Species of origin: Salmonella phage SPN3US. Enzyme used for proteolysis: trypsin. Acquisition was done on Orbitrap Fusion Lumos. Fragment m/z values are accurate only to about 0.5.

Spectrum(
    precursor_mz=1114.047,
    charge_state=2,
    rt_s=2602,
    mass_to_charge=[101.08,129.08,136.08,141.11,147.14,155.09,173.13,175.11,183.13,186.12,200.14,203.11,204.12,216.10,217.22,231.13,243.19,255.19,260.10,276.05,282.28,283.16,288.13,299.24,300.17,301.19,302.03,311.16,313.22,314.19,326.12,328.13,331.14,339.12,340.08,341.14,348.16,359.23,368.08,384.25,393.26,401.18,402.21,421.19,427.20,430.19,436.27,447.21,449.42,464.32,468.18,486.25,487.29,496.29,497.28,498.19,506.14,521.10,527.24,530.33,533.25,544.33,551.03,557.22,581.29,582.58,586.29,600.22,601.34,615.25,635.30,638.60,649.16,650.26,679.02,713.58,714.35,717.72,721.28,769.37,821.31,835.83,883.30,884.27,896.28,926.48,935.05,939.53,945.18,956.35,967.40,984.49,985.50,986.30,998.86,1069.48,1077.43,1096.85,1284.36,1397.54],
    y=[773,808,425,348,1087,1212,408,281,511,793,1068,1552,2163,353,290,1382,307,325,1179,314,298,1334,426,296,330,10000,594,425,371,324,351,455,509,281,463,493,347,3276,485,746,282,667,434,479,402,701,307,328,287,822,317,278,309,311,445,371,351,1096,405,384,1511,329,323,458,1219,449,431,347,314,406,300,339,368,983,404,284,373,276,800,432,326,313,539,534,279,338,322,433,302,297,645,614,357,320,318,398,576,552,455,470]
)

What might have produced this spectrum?
1. VMQAQGSQLTNK(cam)YAEGYPGK | 90%

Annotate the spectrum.
301.19 -> y3, 359.23 -> b3, 204.12 -> y2, 203.11 -> a2, 231.13 -> b2, 283.16 -> y3-H2O, 521.10 -> y5, 147.14 -> y1, 650.26 -> y6, 464.32 -> y4, 129.08 -> y1-H2O, 721.28 -> y7, 186.12 -> y2-H2O, 430.19 -> b4, 331.14 -> a3, 341.14 -> b3-H2O, 136.08 -> Y immonium, 615.25 -> b6, 1069.48 -> y9, 530.33 -> a5, 926.48 -> b9-NH3, 447.21 -> y4-NH3

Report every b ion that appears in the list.
b2, b3, b4 and b6.

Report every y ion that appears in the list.
y1, y2, y3, y4, y5, y6, y7 and y9.

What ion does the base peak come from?
m/z 301.19 is due to y3, that is, the last 3 residues (PGK), charge 1+.